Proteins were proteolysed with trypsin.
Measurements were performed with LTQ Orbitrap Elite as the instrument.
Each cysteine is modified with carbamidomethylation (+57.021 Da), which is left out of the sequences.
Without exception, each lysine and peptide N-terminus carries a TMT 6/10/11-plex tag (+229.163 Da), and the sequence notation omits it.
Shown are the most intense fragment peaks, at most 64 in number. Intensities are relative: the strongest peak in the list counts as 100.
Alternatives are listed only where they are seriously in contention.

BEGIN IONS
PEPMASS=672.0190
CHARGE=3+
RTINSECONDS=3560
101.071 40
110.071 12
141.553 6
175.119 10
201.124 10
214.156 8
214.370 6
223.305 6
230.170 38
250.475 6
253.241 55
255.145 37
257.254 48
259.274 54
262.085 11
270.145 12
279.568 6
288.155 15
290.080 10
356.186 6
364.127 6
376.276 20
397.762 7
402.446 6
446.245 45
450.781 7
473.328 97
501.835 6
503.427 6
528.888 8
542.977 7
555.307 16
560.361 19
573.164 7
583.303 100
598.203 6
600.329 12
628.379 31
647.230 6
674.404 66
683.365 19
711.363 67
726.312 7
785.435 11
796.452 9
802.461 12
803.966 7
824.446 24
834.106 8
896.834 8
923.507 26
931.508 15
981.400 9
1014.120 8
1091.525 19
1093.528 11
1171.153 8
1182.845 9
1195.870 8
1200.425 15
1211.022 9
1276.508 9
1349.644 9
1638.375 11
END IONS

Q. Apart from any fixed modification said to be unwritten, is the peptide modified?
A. Negative.

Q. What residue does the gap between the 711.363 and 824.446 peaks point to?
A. gap=113.083; residue=leucine or isoleucine (L/I); residue mass=113.084

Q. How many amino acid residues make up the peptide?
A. It contains 14 residues.

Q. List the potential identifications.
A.
1) TDHQIVCEQGGSPK [99%]

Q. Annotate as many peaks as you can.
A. immonium Q at 101.071, immonium H at 110.071, tag ion at 230.170, int CE-CO at 262.085, int CE at 290.080, b4(2+) at 356.186, y1 at 376.276, b2 at 446.245, y2 at 473.328, a3 at 555.307, y3 at 560.361, b3 at 583.303, y5 at 674.404, a4 at 683.365, b4 at 711.363, y6-NH3 at 785.435, a5 at 796.452, y6 at 802.461, b5 at 824.446, b6 at 923.507, y7 at 931.508, y8 at 1091.525

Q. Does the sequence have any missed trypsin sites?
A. Zero missed sites.

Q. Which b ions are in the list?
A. b2, b3, b4, b5 and b6.

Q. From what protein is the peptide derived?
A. Calponin-homology (CH) domain-containing protein (MGAL_10B049291, A0A8B6DES3), residues 1435 to 1448.